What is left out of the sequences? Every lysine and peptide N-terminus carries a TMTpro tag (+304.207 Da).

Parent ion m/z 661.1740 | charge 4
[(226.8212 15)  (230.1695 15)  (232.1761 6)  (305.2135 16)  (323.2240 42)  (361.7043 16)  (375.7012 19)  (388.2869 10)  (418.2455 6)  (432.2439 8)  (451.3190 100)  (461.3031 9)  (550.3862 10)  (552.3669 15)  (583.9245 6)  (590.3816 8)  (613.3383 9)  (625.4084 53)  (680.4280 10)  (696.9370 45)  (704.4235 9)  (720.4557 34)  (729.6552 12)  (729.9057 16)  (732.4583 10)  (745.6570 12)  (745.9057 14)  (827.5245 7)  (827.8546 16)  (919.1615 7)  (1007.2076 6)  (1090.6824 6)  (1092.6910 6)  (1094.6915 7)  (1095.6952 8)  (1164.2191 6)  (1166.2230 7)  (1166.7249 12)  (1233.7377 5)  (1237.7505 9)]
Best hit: TALAALKDPKPTAK (0.90)
Molecular formula: C96[13C]28H213N21[15N]8O31; Error: -0.6 ppm; Explained intensity: 43%; Bonds covered: 5 of 13; Residues whose order the peaks leave open: T1-L3, L6-D8, P9-K10, P11-A13
Identified fragments:
305.2135 → whole tag
451.3190 → y1
590.3816 → b3
625.4084 → y6^2
696.9370 → b8^2
720.4557 → y4
732.4583 → b5
827.5245 → b6-18

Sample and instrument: Digestion was done with trypsin. Instrument = Orbitrap Fusion Lumos.